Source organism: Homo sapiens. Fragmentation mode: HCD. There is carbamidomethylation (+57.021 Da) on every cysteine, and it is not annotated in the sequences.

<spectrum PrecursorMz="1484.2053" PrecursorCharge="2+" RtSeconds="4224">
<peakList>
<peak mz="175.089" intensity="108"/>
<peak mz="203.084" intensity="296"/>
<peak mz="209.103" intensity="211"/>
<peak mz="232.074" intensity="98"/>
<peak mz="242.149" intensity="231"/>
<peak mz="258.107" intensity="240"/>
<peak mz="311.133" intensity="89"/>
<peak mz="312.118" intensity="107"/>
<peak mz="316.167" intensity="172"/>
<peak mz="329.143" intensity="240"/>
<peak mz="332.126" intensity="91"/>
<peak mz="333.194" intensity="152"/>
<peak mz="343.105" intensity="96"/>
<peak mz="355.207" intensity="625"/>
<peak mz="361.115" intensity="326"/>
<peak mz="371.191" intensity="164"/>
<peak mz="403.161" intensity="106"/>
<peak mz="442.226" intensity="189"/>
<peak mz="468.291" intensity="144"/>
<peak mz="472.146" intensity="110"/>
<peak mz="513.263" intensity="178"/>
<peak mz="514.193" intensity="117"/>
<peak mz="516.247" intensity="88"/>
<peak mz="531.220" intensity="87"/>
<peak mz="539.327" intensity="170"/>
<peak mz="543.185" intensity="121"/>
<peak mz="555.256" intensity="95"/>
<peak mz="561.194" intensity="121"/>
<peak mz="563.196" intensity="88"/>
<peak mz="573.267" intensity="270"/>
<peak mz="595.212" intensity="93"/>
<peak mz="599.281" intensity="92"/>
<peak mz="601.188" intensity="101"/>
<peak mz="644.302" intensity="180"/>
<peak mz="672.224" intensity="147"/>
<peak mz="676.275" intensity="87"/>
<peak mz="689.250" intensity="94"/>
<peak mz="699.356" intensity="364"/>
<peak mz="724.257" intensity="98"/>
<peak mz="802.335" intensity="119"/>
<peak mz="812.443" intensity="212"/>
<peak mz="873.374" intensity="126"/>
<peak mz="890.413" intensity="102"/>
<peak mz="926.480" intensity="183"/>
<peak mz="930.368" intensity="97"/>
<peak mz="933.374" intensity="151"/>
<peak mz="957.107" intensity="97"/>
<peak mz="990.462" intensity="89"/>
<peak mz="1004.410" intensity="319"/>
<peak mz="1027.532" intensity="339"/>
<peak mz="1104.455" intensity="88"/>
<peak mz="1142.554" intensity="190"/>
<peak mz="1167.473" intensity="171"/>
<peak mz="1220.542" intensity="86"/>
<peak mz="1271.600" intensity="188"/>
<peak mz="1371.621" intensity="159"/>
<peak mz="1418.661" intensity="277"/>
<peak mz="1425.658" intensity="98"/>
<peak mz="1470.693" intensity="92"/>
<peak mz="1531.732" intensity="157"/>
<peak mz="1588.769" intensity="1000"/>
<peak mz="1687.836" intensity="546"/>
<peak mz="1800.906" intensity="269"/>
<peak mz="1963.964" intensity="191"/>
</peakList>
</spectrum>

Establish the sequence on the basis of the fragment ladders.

Precursor: m/z 1484.2053; charge: 2+; neutral mass: 2966.396 Da.

Here is the y series, read from the C-terminus and starting from water plus a proton (19.018):
y ion 355.207: +336.189 = a gap, not read here
y ion 468.291: +113.084 = L/I
y ion 539.327: +71.036 = A
y ion 699.356: +160.029 = C(+57.02)
y ion 812.443: +113.087 = L/I
y ion 926.480: +114.037 = N
y ion 1027.532: +101.052 = T
y ion 1142.554: +115.022 = D
y ion 1271.600: +129.046 = E
y ion 1418.661: +147.061 = F
y ion 1531.732: +113.071 = L/I
y ion 1588.769: +57.037 = G
y ion 1687.836: +99.067 = V
y ion 1800.906: +113.070 = L/I
y ion 1963.964: +163.058 = Y
Beyond the last y ion, up to the whole peptide (MH+): 1003.44 = a gap, not read here

b ions in order from the N-terminus, measured from a proton (1.007):
b2 203.084: +202.077 = a gap that may be A + M, or D + S, or T + T (this step gives no order)
b3 316.167: +113.083 = L/I
b5 573.267: +257.100 = a gap that may be A + W, or C(+57.02) + P, or E + Q (this step gives no order)
b6 644.302: +71.035 = A
b8 933.374: +289.072 = a gap that may be C(+57.02) + E (this step gives no order)
b9 1004.410: +71.036 = A
b10 1167.473: +163.063 = Y

From these steps alone: <gap 202.077>L<gap 257.100>A<gap 289.072>AYLVGLFEDTNLCAL<gap 336.189>. L is written for L/I.

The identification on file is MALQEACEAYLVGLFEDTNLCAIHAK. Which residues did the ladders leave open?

- MA: calculated 202.078, observed 202.077
- QE: calculated 257.101, observed 257.100
- C(cam)E: calculated 289.073, observed 289.072
- HAK: calculated 336.191, observed 336.189
The whole peptide comes to 2966.398 Da, against 2966.396 measured.

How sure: 0.99
Peak assignments: 355.207: y3, 468.291: y4, 539.327: y5, 699.356: y6, 812.443: y7, 926.480: y8, 1027.532: y9, 1142.554: y10, 1271.600: y11, 1418.661: y12, 1531.732: y13, 1588.769: y14, 1687.836: y15, 1800.906: y16, 1963.964: y17, 203.084: b2, 316.167: b3, 573.267: b5, 644.302: b6, 933.374: b8, 1004.410: b9, 1167.473: b10, 555.256: b5-H2O, 175.089: a2, 209.103: int. HA, 232.074: int. AC, 242.149: int. LQ, 258.107: int. QE, 311.133: int. QEA-H2O, 329.143: int. QEA, 343.105: int. EAC-H2O, 361.115: int. EAC, 371.191: int. LQE, 442.226: int. ALQE